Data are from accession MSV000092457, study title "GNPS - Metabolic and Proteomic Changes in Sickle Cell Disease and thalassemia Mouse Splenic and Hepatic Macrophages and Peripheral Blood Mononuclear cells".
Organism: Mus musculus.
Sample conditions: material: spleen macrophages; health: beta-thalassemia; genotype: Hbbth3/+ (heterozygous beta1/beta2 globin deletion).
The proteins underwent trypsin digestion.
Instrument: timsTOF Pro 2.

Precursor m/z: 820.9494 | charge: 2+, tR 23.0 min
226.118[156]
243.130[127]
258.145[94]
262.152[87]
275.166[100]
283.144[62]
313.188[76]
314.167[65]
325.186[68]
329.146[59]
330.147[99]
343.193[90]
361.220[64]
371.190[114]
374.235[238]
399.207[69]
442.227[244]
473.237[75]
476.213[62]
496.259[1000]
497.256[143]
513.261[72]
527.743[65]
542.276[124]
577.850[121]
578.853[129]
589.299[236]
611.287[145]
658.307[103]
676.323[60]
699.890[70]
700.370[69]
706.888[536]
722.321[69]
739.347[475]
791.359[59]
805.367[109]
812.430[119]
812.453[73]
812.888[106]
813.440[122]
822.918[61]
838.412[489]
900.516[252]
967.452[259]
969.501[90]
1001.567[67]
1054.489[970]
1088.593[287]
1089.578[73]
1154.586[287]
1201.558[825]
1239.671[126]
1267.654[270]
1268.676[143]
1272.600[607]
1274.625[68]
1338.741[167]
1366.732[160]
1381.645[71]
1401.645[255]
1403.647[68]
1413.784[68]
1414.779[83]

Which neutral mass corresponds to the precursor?
The m/z less the proton mass (1.00728), all multiplied by 2, is 1639.884 Da.

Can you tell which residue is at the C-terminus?
Lysine (K)

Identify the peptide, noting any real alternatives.
- LEEDVRNLNAIVQK, very strong, 99%

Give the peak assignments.
- b7-H2O, 838.412
- b10, 1154.586
- b11, 1267.654
- y3, 374.235
- a12, 1338.741
- b12, 1366.732
- b2, 243.130
- a11, 1239.671
- b9^2+, 542.276
- y10^2+, 577.850
- parent-NH3^2+, 812.430
- y2, 275.166
- y2-NH3, 258.145
- b8, 969.501
- y12^2+, 699.890
Probable co-eluting peptide: GALEAFSEVQDPHSR, charge 2, m/z 821.89; its peaks: y2 262.152, b4 371.190, y3 399.207, b5 442.227, y4 496.259, b6 589.299, y5 611.287, b7 676.323, y6 739.347, b8 805.367, y8 967.452, y9 1054.489, y10 1201.558, y11 1272.600